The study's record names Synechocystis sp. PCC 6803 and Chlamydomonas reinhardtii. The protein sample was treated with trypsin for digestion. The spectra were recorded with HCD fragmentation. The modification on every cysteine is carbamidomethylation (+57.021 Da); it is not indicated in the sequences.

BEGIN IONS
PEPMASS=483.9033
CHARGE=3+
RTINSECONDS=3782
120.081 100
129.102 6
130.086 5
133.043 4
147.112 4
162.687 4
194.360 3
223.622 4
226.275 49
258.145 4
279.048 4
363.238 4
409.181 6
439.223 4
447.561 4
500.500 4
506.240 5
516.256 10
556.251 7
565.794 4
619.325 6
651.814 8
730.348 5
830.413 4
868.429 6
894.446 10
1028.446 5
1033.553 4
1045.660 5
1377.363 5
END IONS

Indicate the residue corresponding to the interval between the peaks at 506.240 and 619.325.
The residue matching the gap of 113.085 is leucine or isoleucine (L/I), residue mass 113.084.

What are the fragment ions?
| m/z | ion |
|---|---|
| 120.081 | F immonium |
| 516.256 | y8 2+ |
| 894.446 | y7 |
| 651.814 | y11 2+ |
| 556.251 | b5 |
| 619.325 | y5 |
| 409.181 | internal GDVH |
| 129.102 | y1-H2O |
| 130.086 | y1-NH3 |
| 506.240 | y4 |
| 730.348 | y6-NH3 |
| 133.043 | C(cam) immonium |
| 565.794 | y9 2+ |
| 147.112 | y1 |
| 258.145 | y2-NH3 |

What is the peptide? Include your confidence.
FGDVHFQLACQK - confident

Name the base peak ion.
Ion F immonium is the peak at m/z 120.081: the immonium ion of phenylalanine.

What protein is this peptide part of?
B30.2/SPRY domain-containing protein (CHLRE_09g387801v5, A0A2K3DDV6, Chlamydomonas reinhardtii), residues 287 to 298.